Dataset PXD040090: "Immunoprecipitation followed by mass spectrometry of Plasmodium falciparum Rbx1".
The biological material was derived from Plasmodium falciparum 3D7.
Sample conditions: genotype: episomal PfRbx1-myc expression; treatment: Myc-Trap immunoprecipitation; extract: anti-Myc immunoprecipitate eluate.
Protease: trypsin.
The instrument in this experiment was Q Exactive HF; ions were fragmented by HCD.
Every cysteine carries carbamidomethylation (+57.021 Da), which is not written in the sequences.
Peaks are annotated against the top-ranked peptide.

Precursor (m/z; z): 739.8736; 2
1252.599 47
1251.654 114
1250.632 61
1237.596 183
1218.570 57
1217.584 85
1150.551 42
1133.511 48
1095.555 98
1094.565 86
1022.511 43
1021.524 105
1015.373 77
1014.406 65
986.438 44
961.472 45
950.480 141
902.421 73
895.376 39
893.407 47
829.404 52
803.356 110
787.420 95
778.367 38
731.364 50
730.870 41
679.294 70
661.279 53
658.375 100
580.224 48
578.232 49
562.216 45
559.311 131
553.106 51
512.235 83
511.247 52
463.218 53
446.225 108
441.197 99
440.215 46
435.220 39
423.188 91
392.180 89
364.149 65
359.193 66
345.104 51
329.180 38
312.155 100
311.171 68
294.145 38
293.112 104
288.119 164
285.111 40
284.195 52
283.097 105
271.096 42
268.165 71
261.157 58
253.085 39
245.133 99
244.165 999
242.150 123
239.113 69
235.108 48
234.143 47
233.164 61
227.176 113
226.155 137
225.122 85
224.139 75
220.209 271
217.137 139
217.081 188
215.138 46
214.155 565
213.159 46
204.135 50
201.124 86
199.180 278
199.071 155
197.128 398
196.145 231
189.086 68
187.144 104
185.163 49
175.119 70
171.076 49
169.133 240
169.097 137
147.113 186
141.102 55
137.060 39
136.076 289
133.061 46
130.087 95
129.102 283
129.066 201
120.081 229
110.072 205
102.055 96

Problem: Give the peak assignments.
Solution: 147.11 = y(1) +K | 244.17 = y(2) +P | 359.19 = y(3) +D | 446.23 = y(4) +S | 559.31 = y(5) +L | 658.38 = y(6) +V | 787.42 = y(7) +E | 950.48 = y(8) +Y | 1021.52 = y(9) +A | 1150.55 = y(10) +E | 1237.60 = y(11) +S | 242.15 = b(2) +QI | 329.18 = b(3) +S | 129.10 = y(1)-18 | 130.09 = y(1)-17 | 226.16 = y(2)-18 | 224.14 = b(2)-18 | 225.12 = b(2)-17 | 311.17 = b(3)-18 | 312.16 = b(3)-17 | 440.22 = b(4)-18 | 441.20 = b(4)-17 | 511.25 = b(5)-18 | 512.24 = b(5)-17 | 803.36 = b(7)-18 | 902.42 = b(8)-18 | 1217.58 = b(11)-18 | 214.16 = a(2) | 730.87 = prec-18^2 | 731.36 = prec-17^2 | 288.12 = int SEA | 364.15 = int EAY | 392.18 = int YEV | 463.22 = int AYEV | 102.06 = imm(E) | 136.08 = imm(Y)

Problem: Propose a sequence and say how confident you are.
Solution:
1. QISEAYEVLSDPK (0.99)

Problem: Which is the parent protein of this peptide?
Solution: Heat shock protein DNAJ homologue Pfj4 (PF3D7_1211400, Q7KQK3), residues 51 to 63.

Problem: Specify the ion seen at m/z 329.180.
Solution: The annotation at m/z 329.180 is b(3), which stands for the first 3 residues (QIS), charge 1+.

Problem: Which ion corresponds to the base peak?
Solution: Peak at m/z 244.165, assigned y(2): the last 2 residues (PK), charge 1+.

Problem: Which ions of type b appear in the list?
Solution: b2 and b3.